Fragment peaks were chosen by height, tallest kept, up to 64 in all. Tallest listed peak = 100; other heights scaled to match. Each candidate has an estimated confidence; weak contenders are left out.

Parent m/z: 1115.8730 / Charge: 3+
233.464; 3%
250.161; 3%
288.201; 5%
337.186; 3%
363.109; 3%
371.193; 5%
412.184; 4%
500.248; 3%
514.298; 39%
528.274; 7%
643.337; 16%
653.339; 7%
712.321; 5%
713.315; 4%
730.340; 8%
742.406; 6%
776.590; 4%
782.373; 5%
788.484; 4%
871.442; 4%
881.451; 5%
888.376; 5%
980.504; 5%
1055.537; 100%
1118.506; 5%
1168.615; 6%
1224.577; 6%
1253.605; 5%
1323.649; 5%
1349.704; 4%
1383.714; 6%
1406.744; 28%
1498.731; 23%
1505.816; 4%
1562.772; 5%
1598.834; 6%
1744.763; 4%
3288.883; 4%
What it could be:
1. SGGINAETPSGDDFSLSLVDTNLPSEVEPELR [0.90]
Modified residues: none
Molecular formula: C142H225N37O56
Bonds covered: 11 of 31
Measured neutral mass: 3344.597 Da
Fragment ions: 288.201: y2; 514.298: y4; 643.337: y5; 742.406: y6; 871.442: y7; 1055.537: y9; 528.274: y9^2; 1168.615: y10; 1383.714: y12; 1498.731: y13; 500.248: b6; 730.340: b8; 412.184: b5-NH3; 712.321: b8-H2O; 713.315: b8-NH3

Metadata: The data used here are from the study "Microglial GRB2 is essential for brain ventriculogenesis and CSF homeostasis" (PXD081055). The sample was taken from Mus musculus. The enzyme used for digestion was trypsin. Peptides were fragmented with HCD and the spectra were recorded on Q Exactive Plus.